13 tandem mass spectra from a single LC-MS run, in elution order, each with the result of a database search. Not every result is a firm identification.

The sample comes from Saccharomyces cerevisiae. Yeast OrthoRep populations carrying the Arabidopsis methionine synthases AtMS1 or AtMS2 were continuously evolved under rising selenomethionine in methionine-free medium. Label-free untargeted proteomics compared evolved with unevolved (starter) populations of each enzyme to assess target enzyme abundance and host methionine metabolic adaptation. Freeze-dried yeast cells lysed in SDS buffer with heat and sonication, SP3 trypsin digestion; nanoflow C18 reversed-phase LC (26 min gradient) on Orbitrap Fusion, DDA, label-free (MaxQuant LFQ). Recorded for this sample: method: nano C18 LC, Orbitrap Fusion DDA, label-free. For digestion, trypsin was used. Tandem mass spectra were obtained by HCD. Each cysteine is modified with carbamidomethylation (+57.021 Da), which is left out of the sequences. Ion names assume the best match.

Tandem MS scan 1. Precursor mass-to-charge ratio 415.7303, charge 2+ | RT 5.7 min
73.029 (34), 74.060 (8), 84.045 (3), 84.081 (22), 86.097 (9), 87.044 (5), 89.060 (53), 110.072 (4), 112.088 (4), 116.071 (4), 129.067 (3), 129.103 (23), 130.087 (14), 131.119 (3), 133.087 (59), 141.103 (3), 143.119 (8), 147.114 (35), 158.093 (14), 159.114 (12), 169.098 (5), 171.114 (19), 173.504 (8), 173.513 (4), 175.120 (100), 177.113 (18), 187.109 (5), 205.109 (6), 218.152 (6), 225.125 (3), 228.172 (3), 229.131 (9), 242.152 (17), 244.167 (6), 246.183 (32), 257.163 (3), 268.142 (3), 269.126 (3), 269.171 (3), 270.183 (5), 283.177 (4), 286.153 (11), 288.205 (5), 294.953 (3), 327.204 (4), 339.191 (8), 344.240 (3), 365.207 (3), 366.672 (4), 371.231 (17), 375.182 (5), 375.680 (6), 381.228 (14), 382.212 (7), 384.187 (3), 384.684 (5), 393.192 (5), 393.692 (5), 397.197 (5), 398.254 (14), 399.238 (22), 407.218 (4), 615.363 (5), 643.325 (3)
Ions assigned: 147.114 y1 +K | 615.363 y5 | 365.207 y6(2+) +N | 129.103 y1-H2O | 130.087 y1-NH3 | 74.060 a1 | 407.218 precursor-NH3(2+) | 84.045 imm. Q-NH3 | 84.081 imm. K-NH3 | 112.088 imm. R-NH3
What it could be:
  TNQRPSK 90%
Molecular formula: C33H59N13O12 | Precursor error: +6.5 ppm | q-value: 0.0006 | Organism: Saccharomyces cerevisiae | Measured neutral mass: 829.446 Da

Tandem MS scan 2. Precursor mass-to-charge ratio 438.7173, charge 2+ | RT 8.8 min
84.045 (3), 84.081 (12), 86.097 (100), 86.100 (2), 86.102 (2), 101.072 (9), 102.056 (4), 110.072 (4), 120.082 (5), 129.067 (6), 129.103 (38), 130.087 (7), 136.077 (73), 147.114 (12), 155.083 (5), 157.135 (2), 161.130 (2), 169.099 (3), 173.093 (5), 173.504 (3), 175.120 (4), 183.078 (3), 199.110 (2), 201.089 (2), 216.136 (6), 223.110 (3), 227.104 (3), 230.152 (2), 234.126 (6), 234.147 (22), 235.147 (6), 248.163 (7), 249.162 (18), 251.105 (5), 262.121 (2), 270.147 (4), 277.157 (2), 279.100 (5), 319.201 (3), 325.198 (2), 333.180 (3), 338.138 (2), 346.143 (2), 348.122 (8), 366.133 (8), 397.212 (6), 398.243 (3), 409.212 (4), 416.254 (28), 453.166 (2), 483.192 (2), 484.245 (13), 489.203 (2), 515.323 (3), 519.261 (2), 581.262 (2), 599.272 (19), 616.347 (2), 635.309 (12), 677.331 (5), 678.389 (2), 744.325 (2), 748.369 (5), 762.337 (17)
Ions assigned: 147.114 y1 +K | 234.147 y2 +S | 397.212 y3 +Y | 484.245 y4 +S | 599.272 y5 +D | 762.337 y6 +Y | 277.157 b2 +IY | 129.103 y1-H2O | 130.087 y1-NH3 | 216.136 y2-H2O | 581.262 y5-H2O | 744.325 y6-H2O | 249.162 a2 | 223.110 int. SY-CO | 251.105 int. SY | 279.100 int. YD | 338.138 int. SYS | 348.122 int. YDS-H2O | 366.133 int. YDS | 453.166 int. DSYS | 84.081 imm. K-NH3 | 86.097 imm. L/I | 136.077 imm. Y
What it could be:
  IYDSYSK with an M+1 precursor 90%
Molecular formula: C40H58N8O14 | Measured neutral mass: 875.420 Da (M+1 peak)

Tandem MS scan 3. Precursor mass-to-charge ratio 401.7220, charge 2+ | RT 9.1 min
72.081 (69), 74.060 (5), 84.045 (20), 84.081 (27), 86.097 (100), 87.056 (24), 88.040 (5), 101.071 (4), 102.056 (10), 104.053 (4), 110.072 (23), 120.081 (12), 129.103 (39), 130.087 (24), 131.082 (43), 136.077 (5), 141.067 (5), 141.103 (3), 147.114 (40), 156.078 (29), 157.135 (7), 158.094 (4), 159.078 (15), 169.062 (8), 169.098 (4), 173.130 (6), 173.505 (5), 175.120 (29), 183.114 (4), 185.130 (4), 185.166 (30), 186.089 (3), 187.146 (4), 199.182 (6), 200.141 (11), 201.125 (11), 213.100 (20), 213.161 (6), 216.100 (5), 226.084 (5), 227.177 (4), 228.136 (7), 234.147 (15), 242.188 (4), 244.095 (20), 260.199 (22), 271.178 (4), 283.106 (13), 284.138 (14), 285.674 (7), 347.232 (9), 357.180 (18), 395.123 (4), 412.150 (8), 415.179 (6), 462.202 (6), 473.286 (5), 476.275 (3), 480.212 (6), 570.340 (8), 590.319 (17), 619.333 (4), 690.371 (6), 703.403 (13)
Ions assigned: 147.114 y1 +K | 260.199 y2 +L | 129.103 y1-H2O | 130.087 y1-NH3 | 242.188 y2-H2O | 169.062 b2-H2O | 283.106 b3-H2O | 412.150 b4-H2O | 102.056 a1 | 159.078 a2 | 84.045 imm. E-H2O | 84.081 imm. K-NH3 | 86.097 imm. L/I | 87.056 imm. N
What it could be:
  EGNEILK 80%
Measured neutral mass: 801.429 Da

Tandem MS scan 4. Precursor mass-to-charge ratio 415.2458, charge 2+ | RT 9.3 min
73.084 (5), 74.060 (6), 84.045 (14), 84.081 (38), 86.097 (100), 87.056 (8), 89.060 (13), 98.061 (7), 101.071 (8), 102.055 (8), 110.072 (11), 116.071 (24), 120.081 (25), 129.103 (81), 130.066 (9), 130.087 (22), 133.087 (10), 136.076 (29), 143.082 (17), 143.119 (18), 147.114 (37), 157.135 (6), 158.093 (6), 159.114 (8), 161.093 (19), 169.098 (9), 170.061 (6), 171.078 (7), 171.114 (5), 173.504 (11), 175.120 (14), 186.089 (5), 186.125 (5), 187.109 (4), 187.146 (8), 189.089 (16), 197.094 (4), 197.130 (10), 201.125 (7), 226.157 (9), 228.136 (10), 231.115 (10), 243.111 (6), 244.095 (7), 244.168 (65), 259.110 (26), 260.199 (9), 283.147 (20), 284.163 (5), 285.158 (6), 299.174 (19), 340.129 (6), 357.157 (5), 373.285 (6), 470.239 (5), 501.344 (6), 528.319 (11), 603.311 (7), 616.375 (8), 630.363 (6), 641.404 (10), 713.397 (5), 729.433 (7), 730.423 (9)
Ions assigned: 147.114 y1 +K | 244.168 y2 +P | 528.319 y5 +NAV | 641.404 y6 +L | 189.089 b2 +ST | 129.103 y1-H2O | 130.087 y1-NH3 | 226.157 y2-H2O | 171.078 b2-H2O | 284.163 b3-H2O | 161.093 a2 | 285.158 int. NAV | 299.174 int. LNA | 74.060 imm. T | 84.081 imm. K-NH3 | 86.097 imm. L/I | 87.056 imm. N
What it could be:
  STLNAVPK 98%
Molecular formula: C36H64N10O12 | Precursor error: +7.9 ppm | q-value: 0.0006 | Organism: Saccharomyces cerevisiae | Measured neutral mass: 828.477 Da

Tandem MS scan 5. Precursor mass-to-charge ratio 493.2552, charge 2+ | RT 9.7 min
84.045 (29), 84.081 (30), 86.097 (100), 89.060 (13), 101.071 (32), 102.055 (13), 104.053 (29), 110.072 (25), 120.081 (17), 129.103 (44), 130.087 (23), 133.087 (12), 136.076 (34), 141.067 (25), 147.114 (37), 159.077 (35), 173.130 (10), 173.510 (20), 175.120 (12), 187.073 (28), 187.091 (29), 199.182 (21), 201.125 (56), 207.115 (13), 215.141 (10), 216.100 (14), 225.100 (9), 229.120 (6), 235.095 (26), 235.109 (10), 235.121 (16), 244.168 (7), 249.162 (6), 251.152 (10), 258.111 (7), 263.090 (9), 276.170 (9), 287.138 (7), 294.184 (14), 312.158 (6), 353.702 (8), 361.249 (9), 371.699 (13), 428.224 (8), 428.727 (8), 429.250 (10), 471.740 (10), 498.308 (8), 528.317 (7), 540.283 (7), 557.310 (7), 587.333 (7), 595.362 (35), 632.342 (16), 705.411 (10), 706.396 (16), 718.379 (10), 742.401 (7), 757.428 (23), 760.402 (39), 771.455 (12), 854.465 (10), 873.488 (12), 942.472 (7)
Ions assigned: 147.114 y1 +K | 361.249 y3 +LT | 498.308 y4 +H | 595.362 y5 +P | 854.465 y7 +MQ | 263.090 b2 +MM | 129.103 y1-H2O | 130.087 y1-NH3 | 705.411 y6-H2O | 706.396 y6-NH3 | 353.702 y6-NH3(2+) | 235.095 a2 | 84.045 imm. Q-NH3 | 84.081 imm. K-NH3 | 86.097 imm. L/I | 101.071 imm. Q | 104.053 imm. M | 110.072 imm. H
What it could be:
  MMQPHLTK 99%
Molecular formula: C42H72N12O11S2 | Precursor error: +7.5 ppm | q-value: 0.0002 | Organism: Saccharomyces cerevisiae | Measured neutral mass: 984.496 Da

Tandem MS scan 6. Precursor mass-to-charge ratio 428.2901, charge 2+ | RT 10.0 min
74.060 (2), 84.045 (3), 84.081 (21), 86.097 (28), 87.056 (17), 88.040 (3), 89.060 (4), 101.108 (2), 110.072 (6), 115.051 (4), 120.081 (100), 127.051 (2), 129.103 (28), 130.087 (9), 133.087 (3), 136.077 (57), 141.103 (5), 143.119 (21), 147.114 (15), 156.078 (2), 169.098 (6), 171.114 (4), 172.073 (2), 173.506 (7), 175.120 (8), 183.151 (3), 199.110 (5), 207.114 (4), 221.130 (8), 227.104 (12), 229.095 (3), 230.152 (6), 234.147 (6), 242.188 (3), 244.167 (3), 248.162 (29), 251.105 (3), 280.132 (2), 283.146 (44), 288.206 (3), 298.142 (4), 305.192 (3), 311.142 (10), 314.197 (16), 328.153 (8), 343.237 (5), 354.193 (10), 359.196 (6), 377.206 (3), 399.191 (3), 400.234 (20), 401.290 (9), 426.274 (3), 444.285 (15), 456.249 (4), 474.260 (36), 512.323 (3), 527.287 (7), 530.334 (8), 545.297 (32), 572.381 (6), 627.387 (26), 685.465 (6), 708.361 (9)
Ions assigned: 147.114 y1 +K | 234.147 y2 +S | 444.285 y4 +PL | 242.188 b2 +KL | 129.103 y1-H2O | 130.087 y1-NH3 | 426.274 y4-H2O | 101.108 a1 | 84.081 imm. K-NH3 | 86.097 imm. L/I
What it could be:
  KLGIPLSK 70%
  GLIKSPIK 10%
Measured neutral mass: 854.566 Da

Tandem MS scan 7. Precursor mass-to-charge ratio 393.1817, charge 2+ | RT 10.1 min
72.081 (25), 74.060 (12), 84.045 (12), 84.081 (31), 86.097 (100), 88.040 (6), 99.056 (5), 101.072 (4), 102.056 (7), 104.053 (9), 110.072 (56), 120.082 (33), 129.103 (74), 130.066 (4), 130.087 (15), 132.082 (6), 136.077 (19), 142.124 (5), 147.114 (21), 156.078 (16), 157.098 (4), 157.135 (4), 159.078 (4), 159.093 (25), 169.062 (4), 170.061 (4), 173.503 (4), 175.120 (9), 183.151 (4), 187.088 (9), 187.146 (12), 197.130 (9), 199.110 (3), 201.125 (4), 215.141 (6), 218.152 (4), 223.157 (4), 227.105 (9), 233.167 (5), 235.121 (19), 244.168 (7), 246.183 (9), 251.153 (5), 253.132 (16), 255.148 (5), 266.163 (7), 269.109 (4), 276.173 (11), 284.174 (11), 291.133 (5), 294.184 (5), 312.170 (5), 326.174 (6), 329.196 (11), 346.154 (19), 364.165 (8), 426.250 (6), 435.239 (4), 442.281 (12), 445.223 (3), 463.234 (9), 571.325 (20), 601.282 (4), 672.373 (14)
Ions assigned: 147.114 y1 +K | 159.078 b2 +TG | 129.103 y1-H2O | 130.087 y1-NH3 | 74.060 a1 | 84.081 imm. K-NH3 | 88.040 imm. D | 104.053 imm. M | 120.082 imm. F
What it could be:
  TGDFSMK 85%
Molecular formula: C33H52N8O12S | Precursor error: +8.0 ppm | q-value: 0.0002 | Organism: Saccharomyces cerevisiae | Measured neutral mass: 784.349 Da

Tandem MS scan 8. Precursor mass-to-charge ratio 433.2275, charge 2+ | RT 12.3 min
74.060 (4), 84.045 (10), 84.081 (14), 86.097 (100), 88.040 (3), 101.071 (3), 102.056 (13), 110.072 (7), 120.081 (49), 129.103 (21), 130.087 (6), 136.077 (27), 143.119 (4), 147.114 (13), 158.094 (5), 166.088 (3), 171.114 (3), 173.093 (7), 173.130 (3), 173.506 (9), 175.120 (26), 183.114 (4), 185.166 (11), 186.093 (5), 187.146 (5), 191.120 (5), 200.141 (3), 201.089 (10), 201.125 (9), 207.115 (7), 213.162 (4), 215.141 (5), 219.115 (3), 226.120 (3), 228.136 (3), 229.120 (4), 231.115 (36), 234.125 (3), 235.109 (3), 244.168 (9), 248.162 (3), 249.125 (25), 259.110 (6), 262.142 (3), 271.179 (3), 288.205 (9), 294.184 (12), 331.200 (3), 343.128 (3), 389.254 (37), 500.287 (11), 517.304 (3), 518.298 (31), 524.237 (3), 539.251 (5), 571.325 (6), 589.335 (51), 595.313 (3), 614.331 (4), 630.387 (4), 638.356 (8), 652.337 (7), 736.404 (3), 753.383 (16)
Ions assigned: 175.120 y1 +R | 288.205 y2 +L | 389.254 y3 +T | 518.298 y4 +E | 589.335 y5 +A | 736.404 y6 +F | 158.094 y1-NH3 | 271.179 y2-NH3 | 500.287 y4-H2O | 571.325 y5-H2O | 259.110 b2-H2O | 102.056 a1 | 249.125 a2 | 173.093 int. AE-CO | 187.146 int. TL-CO | 191.120 int. FA-CO | 201.089 int. AE | 215.141 int. TL | 219.115 int. FA | 74.060 imm. T | 84.045 imm. E-H2O | 86.097 imm. L/I | 120.081 imm. F
What it could be:
  EFAETLR 99%
Molecular formula: C38H60N10O13 | Precursor error: +7.3 ppm | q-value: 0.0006 | Organism: Saccharomyces cerevisiae | Measured neutral mass: 864.440 Da

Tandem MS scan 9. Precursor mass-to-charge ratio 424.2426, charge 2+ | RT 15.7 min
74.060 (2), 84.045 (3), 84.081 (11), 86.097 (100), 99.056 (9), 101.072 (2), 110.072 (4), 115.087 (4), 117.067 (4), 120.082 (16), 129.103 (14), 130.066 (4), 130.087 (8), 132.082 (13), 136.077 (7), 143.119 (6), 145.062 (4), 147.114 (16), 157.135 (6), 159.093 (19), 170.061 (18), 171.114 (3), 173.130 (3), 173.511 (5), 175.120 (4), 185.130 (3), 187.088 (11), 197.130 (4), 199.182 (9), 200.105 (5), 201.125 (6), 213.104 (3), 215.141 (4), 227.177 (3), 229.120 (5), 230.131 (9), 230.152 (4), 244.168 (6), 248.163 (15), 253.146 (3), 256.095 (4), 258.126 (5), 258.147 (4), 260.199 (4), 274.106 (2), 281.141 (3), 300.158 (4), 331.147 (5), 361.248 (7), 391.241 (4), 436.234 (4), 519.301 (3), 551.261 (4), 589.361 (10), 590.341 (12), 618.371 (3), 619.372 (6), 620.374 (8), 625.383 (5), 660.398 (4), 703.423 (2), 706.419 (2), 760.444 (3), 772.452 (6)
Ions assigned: 147.114 y1 +K | 260.199 y2 +L | 391.241 y3 +M | 519.301 y4 +Q | 590.341 y5 +A | 703.423 y6 +L | 760.444 y7 +G | 145.062 b2 +SG | 258.147 b3 +L | 129.103 y1-H2O | 130.087 y1-NH3 | 117.067 a2 | 230.152 a3 | 331.147 int. AQM | 84.045 imm. Q-NH3 | 84.081 imm. K-NH3 | 86.097 imm. L/I | 101.072 imm. Q
What it could be:
  SGLAQMLK 99%
Molecular formula: C36H66N10O11S | Precursor error: +8.6 ppm | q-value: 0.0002 | Organism: Saccharomyces cerevisiae | Measured neutral mass: 846.471 Da

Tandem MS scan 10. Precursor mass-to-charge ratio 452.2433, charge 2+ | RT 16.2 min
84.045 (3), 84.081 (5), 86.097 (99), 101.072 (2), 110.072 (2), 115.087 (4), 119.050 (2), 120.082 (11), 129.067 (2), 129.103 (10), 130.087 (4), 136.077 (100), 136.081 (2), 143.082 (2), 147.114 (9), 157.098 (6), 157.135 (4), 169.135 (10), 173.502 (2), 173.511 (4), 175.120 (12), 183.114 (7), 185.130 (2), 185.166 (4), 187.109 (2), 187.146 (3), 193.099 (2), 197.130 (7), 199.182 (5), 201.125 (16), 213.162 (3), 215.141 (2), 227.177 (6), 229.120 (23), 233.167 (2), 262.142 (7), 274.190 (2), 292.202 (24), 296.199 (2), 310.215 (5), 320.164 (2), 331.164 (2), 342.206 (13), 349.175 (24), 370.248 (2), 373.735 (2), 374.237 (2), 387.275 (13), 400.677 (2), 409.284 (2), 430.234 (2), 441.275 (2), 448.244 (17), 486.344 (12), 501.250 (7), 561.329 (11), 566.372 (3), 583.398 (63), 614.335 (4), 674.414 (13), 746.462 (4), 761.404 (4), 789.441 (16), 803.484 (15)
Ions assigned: 175.120 y1 +R | 501.250 y3 +YY | 614.335 y4 +I | 761.404 y5 +F | 143.082 b2 +AA | 115.087 a2 | 86.097 imm. L/I | 120.082 imm. F | 136.077 imm. Y
What it could be:
  AAFIYYR 95%
Molecular formula: C45H62N10O10 | Precursor error: +7.7 ppm | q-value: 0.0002 | Organism: Saccharomyces cerevisiae | Measured neutral mass: 902.472 Da

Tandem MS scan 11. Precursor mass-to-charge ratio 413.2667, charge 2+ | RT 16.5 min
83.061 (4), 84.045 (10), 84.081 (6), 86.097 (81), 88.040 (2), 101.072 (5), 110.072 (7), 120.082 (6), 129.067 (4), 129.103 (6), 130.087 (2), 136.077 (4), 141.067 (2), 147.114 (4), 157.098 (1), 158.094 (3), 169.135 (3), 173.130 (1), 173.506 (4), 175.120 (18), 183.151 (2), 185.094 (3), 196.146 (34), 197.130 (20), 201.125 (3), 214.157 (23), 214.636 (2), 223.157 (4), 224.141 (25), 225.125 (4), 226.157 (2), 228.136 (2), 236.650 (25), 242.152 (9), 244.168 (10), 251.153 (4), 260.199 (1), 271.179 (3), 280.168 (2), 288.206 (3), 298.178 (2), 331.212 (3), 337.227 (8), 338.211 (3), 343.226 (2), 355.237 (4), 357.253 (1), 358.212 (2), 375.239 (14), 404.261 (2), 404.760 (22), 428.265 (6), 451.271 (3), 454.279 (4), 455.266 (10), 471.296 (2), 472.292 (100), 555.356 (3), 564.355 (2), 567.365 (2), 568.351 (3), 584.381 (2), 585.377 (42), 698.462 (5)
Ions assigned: 147.114 y1 +K | 244.168 y2 +P | 357.253 y3 +L | 471.296 y4 +N | 584.381 y5 +L | 242.152 b2 +QL | 355.237 b3 +L | 129.103 y1-H2O | 130.087 y1-NH3 | 226.157 y2-H2O | 224.141 b2-H2O | 225.125 b2-NH3 | 337.227 b3-H2O | 338.211 b3-NH3 | 451.271 b4-H2O | 564.355 b5-H2O | 101.072 a1 | 214.157 a2 | 404.261 precursor-H2O(2+) | 84.045 imm. Q-NH3 | 84.081 imm. K-NH3 | 86.097 imm. L/I
What it could be:
  QLLNLPK 99%
Molecular formula: C38H68N10O10 | Precursor error: +8.3 ppm | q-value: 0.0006 | Organism: Saccharomyces cerevisiae | Measured neutral mass: 824.519 Da

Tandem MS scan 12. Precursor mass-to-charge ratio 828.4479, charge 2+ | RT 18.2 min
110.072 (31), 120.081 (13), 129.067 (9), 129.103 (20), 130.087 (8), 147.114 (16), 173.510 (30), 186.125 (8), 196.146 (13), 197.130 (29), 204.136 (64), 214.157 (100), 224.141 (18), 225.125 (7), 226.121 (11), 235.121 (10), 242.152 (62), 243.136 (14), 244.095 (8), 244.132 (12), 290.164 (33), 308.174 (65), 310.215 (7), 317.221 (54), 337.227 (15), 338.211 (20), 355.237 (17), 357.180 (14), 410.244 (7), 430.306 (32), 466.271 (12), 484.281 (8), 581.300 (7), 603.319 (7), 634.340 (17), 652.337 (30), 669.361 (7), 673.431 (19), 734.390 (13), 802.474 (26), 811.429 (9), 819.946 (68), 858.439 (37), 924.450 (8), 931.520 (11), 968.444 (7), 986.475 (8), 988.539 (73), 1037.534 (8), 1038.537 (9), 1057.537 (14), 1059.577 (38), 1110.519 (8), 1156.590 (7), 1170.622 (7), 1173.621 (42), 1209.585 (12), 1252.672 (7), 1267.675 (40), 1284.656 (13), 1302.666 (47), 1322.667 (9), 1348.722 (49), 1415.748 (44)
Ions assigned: 147.114 y1 +K | 924.450 y9 | 1037.534 y10 +I | 1348.722 y13 +PTI | 308.174 b3 +GIH | 129.103 y1-H2O | 130.087 y1-NH3 | 734.390 y14-H2O(2+) | 290.164 b3-H2O | 110.072 imm. H | 120.081 imm. F | 1038.537 y10 iso1
What it could be:
  GIHPTIIADSFQSAAK 90%
Molecular formula: C74H118N20O23 | Precursor error: +8.1 ppm | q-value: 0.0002 | Organism: Saccharomyces cerevisiae | Measured neutral mass: 1654.881 Da

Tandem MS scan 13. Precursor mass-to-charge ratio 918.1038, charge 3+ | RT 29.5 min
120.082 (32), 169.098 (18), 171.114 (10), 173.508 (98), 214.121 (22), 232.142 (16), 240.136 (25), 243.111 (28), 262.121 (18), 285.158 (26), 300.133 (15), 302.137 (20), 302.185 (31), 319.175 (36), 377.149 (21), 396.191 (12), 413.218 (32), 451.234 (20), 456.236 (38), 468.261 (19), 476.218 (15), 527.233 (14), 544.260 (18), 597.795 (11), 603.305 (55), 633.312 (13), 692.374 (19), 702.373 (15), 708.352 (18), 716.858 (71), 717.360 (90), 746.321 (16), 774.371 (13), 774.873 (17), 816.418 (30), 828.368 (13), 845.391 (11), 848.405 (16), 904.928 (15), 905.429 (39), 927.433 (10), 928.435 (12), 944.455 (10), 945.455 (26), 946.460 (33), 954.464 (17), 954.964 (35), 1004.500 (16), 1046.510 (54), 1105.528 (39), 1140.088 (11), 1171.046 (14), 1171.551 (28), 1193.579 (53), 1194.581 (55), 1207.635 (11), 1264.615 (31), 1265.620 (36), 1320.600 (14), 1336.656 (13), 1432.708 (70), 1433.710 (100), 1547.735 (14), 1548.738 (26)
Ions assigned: 232.142 y2 +GR | 319.175 y3 +S | 456.236 y4 +H | 603.305 y5 +F | 702.373 y6 +V | 816.418 y7 +N | 945.455 y8 +E | 1046.510 y9 +T | 1193.579 y10 +F | 1264.615 y11 +A | 1432.708 y13 +PA | 716.858 y13(2+) | 1547.735 y14 +D | 774.371 y14(2+) | 904.928 y16(2+) +NF | 954.464 y17(2+) +V | 171.114 b2 +LG | 285.158 b3 +N | 413.218 b4 +Q | 544.260 b5 +M | 746.321 b7 +SD | 845.391 b8 +V | 944.455 b9 +V | 1320.600 b12 +NFD | 928.435 y8-NH3 | 396.191 b4-NH3 | 527.233 b5-NH3 | 828.368 b8-NH3 | 927.433 b9-NH3 | 169.098 int. PA | 214.121 int. VN | 240.136 int. PAA | 243.111 int. NQ | 262.121 int. NF | 300.133 int. GNQ | 302.137 int. SDV | 377.149 int. NFD | 476.218 int. VNFD | 120.082 imm. F | 717.360 y13(2+) iso1 | 774.873 y14(2+) iso1 | 954.964 y17(2+) iso1 | 1194.581 y10 iso1 | 1265.620 y11 iso1 | 1433.710 y13 iso1
What it could be:
  LGNQMSDVVNFDPAAFTENVFHSGR 99%
Molecular formula: C120H178N34O39S | Precursor error: +6.7 ppm | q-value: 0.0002 | Organism: Saccharomyces cerevisiae | Measured neutral mass: 2751.290 Da